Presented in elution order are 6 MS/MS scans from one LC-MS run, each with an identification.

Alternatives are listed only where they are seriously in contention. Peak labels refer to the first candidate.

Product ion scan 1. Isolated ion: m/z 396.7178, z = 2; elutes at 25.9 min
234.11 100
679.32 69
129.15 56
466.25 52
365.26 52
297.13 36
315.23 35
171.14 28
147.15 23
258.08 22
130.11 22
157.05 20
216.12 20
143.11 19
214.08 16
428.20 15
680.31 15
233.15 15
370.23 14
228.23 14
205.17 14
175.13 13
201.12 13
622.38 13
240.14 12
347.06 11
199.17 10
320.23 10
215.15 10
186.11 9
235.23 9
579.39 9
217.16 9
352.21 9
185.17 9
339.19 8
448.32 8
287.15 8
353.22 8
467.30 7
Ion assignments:
y1	147.15
y2	234.11
y3	365.26
y4	466.25
y6	622.38
y7	679.32
b2	171.14
b3	228.23
b5	428.20
y1-18	129.15
y2-18	216.12
a2	143.11
y4 13C	467.30
y7 13C	680.31
Ranking:
1. LGGVTMSK, 0.99

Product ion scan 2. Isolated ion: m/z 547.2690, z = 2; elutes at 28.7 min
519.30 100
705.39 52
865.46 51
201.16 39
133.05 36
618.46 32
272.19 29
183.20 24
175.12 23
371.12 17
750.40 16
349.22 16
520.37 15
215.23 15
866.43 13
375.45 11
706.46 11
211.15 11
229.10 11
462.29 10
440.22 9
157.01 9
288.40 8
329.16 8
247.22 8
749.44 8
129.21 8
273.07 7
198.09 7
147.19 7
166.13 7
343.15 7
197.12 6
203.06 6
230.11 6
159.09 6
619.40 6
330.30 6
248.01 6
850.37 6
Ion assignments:
y1	175.12
y2	288.40
y3	375.45
y4	462.29
y5	519.30
y6	618.46
y7	705.39
y8	865.46
b2	229.10
b2-18	211.15
b3-18	371.12
a2	201.16
y5 13C	520.37
y6 13C	619.40
y7 13C	706.46
y8 13C	866.43
Ranking:
1. EVC(cam)SVGSSLR, 0.99

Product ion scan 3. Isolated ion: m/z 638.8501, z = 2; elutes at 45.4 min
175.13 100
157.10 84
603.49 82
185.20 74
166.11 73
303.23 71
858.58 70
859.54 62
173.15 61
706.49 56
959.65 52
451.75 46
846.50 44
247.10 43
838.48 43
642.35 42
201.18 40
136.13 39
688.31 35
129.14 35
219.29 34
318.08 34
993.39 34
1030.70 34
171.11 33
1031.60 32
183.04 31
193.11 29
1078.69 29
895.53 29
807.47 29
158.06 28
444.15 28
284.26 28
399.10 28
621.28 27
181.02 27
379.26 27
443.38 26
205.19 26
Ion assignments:
y1	175.13
y8	858.58
y9	959.65
y10	1030.70
b2	247.10
b3	318.08
b6	603.49
y1-18	157.10
y4-17	443.38
a2	219.29
Ranking:
1. VM(ox)ATPSTLATLR, 0.90

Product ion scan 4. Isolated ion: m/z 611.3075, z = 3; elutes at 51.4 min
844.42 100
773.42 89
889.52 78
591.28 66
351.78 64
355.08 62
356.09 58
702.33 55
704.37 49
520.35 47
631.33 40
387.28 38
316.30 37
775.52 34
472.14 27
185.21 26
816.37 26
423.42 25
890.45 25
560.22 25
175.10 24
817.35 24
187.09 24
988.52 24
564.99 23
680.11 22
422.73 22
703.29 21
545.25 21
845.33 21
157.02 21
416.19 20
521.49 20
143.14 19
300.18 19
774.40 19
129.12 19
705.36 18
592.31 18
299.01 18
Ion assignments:
y4	520.35
y5	591.28
y6	704.37
y7	775.52
y8	889.52
y9	988.52
b6	560.22
b7	631.33
b7^2	316.30
b8^2	351.78
b9	773.42
b9^2	387.28
b10	844.42
b10^2	422.73
b11^2	472.14
b13^2	564.99
y3-17	416.19
a1	129.12
b8 or y14^2	702.33
y4 13C	521.49
y5 13C	592.31
y6 13C	705.36
b9 13C	774.40
b10 13C	845.33
y8 13C	890.45
Ranking:
1. RGGSAMAAAAVNAIASERE, 0.99

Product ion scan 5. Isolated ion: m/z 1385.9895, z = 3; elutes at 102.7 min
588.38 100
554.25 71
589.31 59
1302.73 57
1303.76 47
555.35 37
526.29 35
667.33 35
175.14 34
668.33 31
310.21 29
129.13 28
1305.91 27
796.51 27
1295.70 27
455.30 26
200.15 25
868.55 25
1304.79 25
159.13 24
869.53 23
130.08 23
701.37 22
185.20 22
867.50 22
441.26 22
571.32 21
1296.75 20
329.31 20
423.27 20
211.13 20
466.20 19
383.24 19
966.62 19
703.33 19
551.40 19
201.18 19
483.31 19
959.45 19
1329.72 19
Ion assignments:
y1	175.14
y6	588.38
y7	701.37
y9	959.45
b4	483.31
b5	554.25
b6	667.33
b7	796.51
b8	867.50
b9	966.62
y6-17	571.32
b4-17	466.20
a4	455.30
a5	526.29
immonium W	159.13
Ranking:
1. MLTHAIEAVGPDVLANTHQSGGGEDFSWYLEEIPGAMGR, 0.90

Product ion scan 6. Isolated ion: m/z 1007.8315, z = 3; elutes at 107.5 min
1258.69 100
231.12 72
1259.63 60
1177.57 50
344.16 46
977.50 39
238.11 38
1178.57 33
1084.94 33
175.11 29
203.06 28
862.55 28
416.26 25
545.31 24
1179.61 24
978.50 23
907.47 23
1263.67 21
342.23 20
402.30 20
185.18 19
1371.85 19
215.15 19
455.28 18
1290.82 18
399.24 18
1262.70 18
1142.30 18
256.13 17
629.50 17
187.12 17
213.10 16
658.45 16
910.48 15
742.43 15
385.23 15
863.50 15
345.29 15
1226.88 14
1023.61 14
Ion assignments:
y1	175.11
y4	416.26
y5	545.31
y6	658.45
y8	862.55
y9	977.50
y12	1262.70
b3	385.23
b7	907.47
b10	1177.57
y4-17	399.24
y8 13C	863.50
b10 13C	1178.57
Ranking:
1. DLRTEYEVGNPASVLDGDIDGFLEAGIR, 0.90

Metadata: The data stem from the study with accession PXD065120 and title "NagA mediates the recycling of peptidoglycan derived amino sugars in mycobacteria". The sample originates from Mycolicibacterium smegmatis. Recorded for this sample: material: whole cells; medium: Middlebrook 7H9; time: mid-exponential phase (OD600 0.8); genotype: wild type. Proteolytic enzyme: trypsin. The instrument used was Orbitrap Fusion. Fragment masses are of low resolution, good to about 0.5 m/z.